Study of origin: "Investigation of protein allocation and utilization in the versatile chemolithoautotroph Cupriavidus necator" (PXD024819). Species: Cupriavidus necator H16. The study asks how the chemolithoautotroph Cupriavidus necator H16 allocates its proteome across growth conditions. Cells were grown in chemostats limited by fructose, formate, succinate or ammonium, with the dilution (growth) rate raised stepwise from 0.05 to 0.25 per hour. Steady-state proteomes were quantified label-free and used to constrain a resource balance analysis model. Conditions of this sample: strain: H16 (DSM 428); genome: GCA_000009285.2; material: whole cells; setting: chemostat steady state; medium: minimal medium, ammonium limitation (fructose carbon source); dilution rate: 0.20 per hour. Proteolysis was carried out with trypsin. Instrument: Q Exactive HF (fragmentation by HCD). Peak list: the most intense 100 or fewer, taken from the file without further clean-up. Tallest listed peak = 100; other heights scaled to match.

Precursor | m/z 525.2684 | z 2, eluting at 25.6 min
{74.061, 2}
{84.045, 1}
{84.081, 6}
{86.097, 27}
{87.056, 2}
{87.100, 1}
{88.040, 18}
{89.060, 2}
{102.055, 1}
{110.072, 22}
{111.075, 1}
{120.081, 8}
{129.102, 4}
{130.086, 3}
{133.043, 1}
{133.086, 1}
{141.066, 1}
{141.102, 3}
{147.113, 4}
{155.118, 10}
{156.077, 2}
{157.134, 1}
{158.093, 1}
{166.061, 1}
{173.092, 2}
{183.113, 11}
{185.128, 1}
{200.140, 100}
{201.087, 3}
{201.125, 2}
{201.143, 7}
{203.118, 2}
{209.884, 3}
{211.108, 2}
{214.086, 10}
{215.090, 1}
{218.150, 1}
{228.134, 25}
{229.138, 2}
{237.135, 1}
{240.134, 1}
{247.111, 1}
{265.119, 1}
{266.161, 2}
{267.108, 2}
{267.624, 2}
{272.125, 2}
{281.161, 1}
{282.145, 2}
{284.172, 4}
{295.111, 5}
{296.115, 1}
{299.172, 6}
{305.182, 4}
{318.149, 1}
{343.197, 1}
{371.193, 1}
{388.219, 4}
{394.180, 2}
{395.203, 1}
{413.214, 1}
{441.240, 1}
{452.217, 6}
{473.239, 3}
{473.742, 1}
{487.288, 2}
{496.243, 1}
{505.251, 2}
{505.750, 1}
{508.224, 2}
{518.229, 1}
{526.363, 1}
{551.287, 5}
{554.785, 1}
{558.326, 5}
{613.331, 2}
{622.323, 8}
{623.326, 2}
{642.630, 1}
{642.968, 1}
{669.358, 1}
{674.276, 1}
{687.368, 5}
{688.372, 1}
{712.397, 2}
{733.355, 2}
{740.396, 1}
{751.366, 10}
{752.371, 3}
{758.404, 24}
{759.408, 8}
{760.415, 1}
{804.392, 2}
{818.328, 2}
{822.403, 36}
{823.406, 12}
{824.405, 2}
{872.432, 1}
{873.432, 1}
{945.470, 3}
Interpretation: NIAEAVM(ox)SAK
Confidence: 0.99
Modified residues: oxidation on M7 | Calculated mass: 1048.5223 Da | Precursor mass error: -0.0 ppm | Explained intensity: 69% | Bonds covered: 8 of 9 | From protein: Elongation factor G (fusA, Q0K611) | Position in protein: 691-700 | Measured neutral mass: 1048.522 Da | Residues whose order the peaks leave open: N1-I2
Identified fragments: immonium E-H2O 84.05, immonium K-NH3 84.08, immonium L/I 86.10, a1 87.06, immonium L/I iso1 87.10, immonium E 102.06, y1-H2O 129.10, y1-NH3 130.09, y1 147.11, int(IA-CO) 157.13, int(AE-CO) 173.09, int(IA) 185.13, a2 200.14, int(AE) 201.09, y2-NH3 201.13, a2 iso1 201.14, b2-NH3 211.11, y2 218.15, b2 228.13, b2 iso1 229.14, int(VM(ox)) 247.11, int(AEA) 272.13, b3-H2O 281.16, b3-NH3 282.15, b3 299.17, y3 305.18, int(AVM(ox)) 318.15, int(AEAV) 371.19, y4-CH4SO 388.22, y4 452.22, y5-CH4SO 487.29, y5 551.29, y6-CH4SO 558.33, y6 622.32, y6 iso1 623.33, y7-CH4SO 687.37, y7-CH4SO iso1 688.37, y7-H2O 733.36, y7 751.37, y7 iso1 752.37, y8-CH4SO 758.40, y8-CH4SO iso1 759.41, y8-CH4SO iso2 760.42, y8-H2O 804.39, y8 822.40, y8 iso1 823.41, y8 iso2 824.41